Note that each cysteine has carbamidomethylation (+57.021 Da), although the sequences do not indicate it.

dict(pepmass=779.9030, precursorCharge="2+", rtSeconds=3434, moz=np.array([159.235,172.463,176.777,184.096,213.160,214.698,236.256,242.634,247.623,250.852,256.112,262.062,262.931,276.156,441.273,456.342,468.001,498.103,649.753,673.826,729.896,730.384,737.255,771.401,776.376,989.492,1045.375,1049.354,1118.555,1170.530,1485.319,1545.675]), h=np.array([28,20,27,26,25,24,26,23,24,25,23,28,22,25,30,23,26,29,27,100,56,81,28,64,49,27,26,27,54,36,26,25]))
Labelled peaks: 276.156 -> y2 +EK | 776.376 -> y7 | 989.492 -> y9 +NV | 673.826 -> y11^2+ +K(succ)E | 213.160 -> b2 +VL | 441.273 -> b3 +K(succ)
Potential peptides:
* VLK(succ)ENVAKDDAEK: 90%
Formula: C66H111N17O26
Theoretical neutral mass: 1557.7886 Da
Share of listed intensity explained: 24%
Cleavages seen: 5 of 12
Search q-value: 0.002
Protein: Large ribosomal subunit protein bL12m (MNP1, P53163)
Protein positions: 167-179
Observed mass: 1557.791 Da
Order not fixed by the main ion series: V1-L2, N5-V6, A7-A11, E12-K13

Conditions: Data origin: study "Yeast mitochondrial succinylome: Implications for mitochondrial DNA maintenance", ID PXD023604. The sample material stems from Saccharomyces cerevisiae. Sample details: material: mitochondria (mitoplasts); genotype: wild type; extract: anti-succinyllysine enrichment. Protease: trypsin. Setup: LTQ Orbitrap Elite, HCD.